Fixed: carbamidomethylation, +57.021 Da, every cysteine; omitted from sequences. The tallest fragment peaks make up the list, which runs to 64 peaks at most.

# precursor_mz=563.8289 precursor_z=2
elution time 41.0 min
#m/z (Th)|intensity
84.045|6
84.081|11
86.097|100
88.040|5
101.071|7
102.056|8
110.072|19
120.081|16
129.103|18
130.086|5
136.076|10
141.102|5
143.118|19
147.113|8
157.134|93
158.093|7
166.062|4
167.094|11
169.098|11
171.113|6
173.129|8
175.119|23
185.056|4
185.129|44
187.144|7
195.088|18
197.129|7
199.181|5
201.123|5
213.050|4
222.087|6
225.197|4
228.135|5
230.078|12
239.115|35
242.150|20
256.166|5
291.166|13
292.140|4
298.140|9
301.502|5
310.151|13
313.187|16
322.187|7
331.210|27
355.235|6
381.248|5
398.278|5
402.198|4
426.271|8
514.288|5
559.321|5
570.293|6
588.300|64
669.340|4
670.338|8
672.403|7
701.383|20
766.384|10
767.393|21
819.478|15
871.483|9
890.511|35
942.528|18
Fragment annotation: 84.05: imm E-H2O, 84.08: imm K-NH3, 86.10: imm L/I, 102.06: imm E, 129.10: y1-H2O, 130.09: y1-NH3, 141.10: internal PA-CO, 143.12: internal GL-CO, 147.11: y1, 157.13: a2, 169.10: internal PA, 171.11: internal GL, 185.13: b2, 242.15: internal IAG, 256.17: b3, 291.17: y3, 298.14: internal PAE, 313.19: b4, 355.24: internal IAGL, 381.25: internal GLLP, 398.28: a5, 402.20: y4-H2O, 426.27: b5, 570.29: y6-H2O, 588.30: y6, 701.38: y7, 871.48: y9, 942.53: y10
Proposed sequence: AIAGLLPAESGK
Confidence: 99%
Modifications: none
Molecular formula: C50H87N13O16
Monoisotopic mass: 1125.6394 Da
Precursor mass error: +3.4 ppm
Intensity explained: 58%
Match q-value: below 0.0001
Measured neutral mass: 1125.643 Da
Order taken from the database: A1-I2, P7-E9, S10-G11

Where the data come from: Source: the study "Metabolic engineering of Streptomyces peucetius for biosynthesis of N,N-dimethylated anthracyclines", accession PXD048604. In terms of species, the sample is from Streptomyces peucetius subsp. caesius. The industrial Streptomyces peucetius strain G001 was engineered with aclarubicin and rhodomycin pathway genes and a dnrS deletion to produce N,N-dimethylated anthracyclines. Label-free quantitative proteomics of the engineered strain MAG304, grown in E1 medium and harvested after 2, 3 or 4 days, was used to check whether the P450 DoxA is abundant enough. Peptides were generated by digestion with trypsin. Tandem mass spectra were obtained on Q Exactive HF by means of HCD fragmentation.